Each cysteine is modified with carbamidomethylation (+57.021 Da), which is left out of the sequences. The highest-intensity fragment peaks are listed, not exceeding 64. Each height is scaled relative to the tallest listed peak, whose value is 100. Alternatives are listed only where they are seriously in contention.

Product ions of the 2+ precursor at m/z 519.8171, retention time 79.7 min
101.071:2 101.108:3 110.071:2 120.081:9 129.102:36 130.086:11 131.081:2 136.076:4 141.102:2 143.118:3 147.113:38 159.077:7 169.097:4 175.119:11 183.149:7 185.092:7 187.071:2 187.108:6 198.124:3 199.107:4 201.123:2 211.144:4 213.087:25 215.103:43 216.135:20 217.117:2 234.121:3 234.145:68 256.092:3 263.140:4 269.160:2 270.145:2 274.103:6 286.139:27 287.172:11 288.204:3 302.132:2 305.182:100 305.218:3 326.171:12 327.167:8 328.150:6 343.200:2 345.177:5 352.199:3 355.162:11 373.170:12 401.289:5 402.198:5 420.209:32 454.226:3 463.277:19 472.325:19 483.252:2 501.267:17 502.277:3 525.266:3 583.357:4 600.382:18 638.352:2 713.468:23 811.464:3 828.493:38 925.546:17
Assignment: LPDLQAILR
Confidence: 0.99
Modifications: none
Calculated mass: 1037.6233 Da
Mass error: -3.5 ppm
Share of listed intensity explained: 25%
Bond coverage: 8 of 8
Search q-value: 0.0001
Protein match: NCK-interacting protein with SH3 domain (NCKIPSD, Q9NZQ3)
Fragment ions: 101.07 = imm(Q), 175.12 = y1, 183.15 = a2, 211.14 = b2, 288.20 = y2, 326.17 = b3, 401.29 = y3, 463.28 = y8^2, 472.33 = y4, 525.27 = internal PDLQA, 583.36 = y5-NH3, 600.38 = y5, 638.35 = b6, 713.47 = y6, 811.46 = y7-NH3, 828.49 = y7, 925.55 = y8

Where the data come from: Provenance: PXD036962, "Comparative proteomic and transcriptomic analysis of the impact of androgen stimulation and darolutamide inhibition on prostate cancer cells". The material is from Homo sapiens. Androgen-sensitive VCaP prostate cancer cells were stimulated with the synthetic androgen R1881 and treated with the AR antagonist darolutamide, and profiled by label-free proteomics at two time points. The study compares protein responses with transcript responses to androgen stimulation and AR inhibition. Cleaved with trypsin. The fragmentation method was HCD, and the measurements were made on Q Exactive Plus.